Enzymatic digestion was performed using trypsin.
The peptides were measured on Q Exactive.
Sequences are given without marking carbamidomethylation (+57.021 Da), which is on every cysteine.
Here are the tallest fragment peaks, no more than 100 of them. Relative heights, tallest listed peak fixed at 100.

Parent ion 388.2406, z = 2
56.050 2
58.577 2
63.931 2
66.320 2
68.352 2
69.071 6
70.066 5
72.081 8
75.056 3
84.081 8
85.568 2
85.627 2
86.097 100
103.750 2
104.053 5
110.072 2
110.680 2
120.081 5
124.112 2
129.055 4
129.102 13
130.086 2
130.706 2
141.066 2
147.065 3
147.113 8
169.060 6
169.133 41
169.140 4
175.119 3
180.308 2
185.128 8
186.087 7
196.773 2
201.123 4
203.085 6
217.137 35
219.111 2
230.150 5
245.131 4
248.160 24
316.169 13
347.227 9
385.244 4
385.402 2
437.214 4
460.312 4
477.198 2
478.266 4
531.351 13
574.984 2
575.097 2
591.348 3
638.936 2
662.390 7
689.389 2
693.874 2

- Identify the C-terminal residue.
  That is lysine (K).

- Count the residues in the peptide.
  Residues: 7.

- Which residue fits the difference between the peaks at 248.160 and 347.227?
  The spacing of 99.067 matches valine (V), whose residue mass is 99.068.

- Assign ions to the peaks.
  * 86.10 = immonium L/I
* 217.14 = a2
* 248.16 = y2
* 531.35 = y5
* 129.10 = y1-H2O
* 316.17 = b3
* 347.23 = y3
* 147.11 = y1
* 185.13 = internal AL
* 72.08 = immonium V
* 84.08 = immonium K-NH3
* 662.39 = y6
* 203.09 = internal MA
* 104.05 = immonium M
* 230.15 = y2-H2O
* 460.31 = y4
* 201.12 = internal VT
* 245.13 = b2
* 385.24 = internal ALVT
* 130.09 = y1-NH3

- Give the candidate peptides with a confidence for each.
  IMALVTK
Probability correct: 98%
Alternatives: none in contention

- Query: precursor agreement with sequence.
  The mass error is -0.9 ppm, as the calculated m/z is 388.2409.